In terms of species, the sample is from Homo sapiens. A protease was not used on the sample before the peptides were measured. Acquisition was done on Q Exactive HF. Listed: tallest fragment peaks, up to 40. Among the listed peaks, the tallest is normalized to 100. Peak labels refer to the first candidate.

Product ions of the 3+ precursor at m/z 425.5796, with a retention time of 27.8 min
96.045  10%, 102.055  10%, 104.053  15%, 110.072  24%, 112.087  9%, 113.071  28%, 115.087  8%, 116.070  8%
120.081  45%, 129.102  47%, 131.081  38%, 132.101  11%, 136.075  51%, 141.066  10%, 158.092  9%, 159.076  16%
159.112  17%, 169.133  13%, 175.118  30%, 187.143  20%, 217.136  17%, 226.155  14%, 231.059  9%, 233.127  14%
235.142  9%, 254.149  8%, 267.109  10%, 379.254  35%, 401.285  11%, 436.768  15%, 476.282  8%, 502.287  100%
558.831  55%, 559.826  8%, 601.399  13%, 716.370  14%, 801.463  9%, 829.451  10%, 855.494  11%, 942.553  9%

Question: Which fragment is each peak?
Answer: 502.29 [y8 2+]; 558.83 [y9 2+]; 131.08 [a2]; 379.25 [y6 2+]; 175.12 [y1]; 159.08 [b2]; 436.77 [y7 2+]; 104.05 [immonium M]; 601.40 [y5]; 401.29 [y3]; 855.49 [y7-NH3]; 141.07 [b2-H2O]; 158.09 [y1-NH3]; 112.09 [immonium R-NH3]; 254.15 [b3-H2O]

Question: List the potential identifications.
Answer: GTIMDRSIILR 99%

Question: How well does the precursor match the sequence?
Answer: The error is -0.5 ppm, given a calculated m/z of 425.5798.